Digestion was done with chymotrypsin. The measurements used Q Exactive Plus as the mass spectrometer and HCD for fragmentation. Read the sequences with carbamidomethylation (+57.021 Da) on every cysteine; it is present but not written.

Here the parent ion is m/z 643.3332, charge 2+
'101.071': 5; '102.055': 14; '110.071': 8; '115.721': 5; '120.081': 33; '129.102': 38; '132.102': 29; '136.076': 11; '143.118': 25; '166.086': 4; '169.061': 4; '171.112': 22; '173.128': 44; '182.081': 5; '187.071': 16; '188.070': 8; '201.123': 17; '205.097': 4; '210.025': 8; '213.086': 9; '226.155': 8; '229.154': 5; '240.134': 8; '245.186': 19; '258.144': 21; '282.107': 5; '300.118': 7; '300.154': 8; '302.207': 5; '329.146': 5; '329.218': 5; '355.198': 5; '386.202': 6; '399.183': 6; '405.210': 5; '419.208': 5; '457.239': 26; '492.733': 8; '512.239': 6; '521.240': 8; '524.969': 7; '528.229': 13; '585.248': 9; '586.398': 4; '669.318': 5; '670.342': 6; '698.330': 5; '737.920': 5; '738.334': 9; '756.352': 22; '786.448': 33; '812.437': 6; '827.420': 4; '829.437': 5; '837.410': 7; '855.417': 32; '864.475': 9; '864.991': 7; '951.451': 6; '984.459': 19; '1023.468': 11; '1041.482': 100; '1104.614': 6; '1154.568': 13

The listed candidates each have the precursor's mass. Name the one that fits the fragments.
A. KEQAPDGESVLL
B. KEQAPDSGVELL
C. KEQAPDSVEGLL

(C)
Ion types: b and y; matched: 10 for A, 11 for B and 14 for C.

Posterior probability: 99%
Fragment annotation: 101.071 Q immonium; 102.055 E immonium; 132.102 y1; 143.118 int GL-CO; 169.061 int EG-H2O; 171.112 int GL; 187.071 int EG; 213.086 int PD; 240.134 b2-H2O; 245.186 y2; 258.144 b2; 282.107 int PDS-H2O; 300.118 int PDS; 300.154 int EGL; 302.207 y3; 329.146 int EQA; 386.202 b3; 399.183 int PDSV; 419.208 b8-H2O++; 457.239 b4; 492.733 b9++; 512.239 b10-H2O++; 521.240 b10++; 528.229 int PDSVE; 585.248 int PDSVEG; 669.318 b6; 738.334 b7-H2O; 756.352 b7; 827.420 a8; 837.410 b8-H2O; 855.417 b8; 984.459 b9; 1023.468 b10-H2O; 1041.482 b10; 1154.568 b11